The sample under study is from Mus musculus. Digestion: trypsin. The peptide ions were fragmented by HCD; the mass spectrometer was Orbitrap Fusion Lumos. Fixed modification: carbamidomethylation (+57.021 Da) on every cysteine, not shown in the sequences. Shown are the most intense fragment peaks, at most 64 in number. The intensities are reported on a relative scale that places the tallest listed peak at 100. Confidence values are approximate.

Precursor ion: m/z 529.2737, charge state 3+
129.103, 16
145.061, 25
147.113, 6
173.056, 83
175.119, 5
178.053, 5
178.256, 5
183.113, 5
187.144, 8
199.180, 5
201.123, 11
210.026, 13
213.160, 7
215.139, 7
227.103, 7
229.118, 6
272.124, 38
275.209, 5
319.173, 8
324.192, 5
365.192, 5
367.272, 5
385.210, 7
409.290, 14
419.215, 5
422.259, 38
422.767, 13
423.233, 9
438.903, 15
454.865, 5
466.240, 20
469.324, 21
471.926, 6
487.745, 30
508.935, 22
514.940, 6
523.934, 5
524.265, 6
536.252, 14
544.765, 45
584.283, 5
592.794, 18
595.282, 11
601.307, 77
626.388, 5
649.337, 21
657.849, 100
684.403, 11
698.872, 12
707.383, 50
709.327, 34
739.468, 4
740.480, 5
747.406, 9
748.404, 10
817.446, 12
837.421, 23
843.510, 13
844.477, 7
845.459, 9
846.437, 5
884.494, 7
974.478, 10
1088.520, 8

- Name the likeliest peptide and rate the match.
  [Carbamyl]-EVLLNHKNEFSGR, high, 90%

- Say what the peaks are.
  {"145.06": "a1", "173.06": "b1", "175.12": "y1", "213.16": "int VL", "272.12": "b2", "319.17": "y3", "365.19": "int LNH", "385.21": "b3", "419.22": "y7^2+", "438.90": "y11^3+", "466.24": "y4", "471.93": "y12^3+", "487.75": "y8^2+", "536.25": "y9-17^2+", "544.77": "y9^2+", "592.79": "y10-17^2+", "595.28": "y5", "601.31": "y10^2+", "649.34": "y11-17^2+", "657.85": "y11^2+", "698.87": "y12-17^2+", "707.38": "y12^2+", "709.33": "y6", "837.42": "y7", "974.48": "y8", "1088.52": "y9"}